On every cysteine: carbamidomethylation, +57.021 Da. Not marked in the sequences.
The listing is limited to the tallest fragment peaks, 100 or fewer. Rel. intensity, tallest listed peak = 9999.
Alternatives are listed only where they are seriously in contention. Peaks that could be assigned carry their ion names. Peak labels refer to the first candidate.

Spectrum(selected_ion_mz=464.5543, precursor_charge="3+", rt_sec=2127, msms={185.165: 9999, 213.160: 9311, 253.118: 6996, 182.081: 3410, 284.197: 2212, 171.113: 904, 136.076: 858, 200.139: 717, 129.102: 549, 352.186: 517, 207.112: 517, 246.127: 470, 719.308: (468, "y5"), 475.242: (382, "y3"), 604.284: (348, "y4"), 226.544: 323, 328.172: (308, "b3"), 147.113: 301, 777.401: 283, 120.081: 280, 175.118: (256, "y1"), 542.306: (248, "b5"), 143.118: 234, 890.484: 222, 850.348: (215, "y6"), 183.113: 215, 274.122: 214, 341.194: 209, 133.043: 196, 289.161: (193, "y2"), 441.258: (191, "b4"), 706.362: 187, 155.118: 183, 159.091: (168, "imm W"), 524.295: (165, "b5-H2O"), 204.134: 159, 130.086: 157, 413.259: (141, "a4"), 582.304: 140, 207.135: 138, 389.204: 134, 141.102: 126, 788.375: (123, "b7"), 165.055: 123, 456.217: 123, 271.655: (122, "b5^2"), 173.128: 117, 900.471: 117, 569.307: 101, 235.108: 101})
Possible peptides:
* GRNITMDEWNR, probability 0.90
PTMs: none
Chemical formula: C57H90N20O19S
Share of listed intensity explained: 8%
Bond coverage: 8 of 10
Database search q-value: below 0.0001
Protein: PpiC domain-containing protein (Ferpe_0049, H9U9L8)
Order taken from the database: G1-N3

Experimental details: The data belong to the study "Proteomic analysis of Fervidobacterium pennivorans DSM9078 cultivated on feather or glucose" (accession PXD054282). In terms of species, the sample is from Fervidobacterium pennivorans DSM 9078. The sample: strain: DSM 9078; genome: CP003260. Protein cleavage by trypsin. Instrument used: Orbitrap Exploris 480.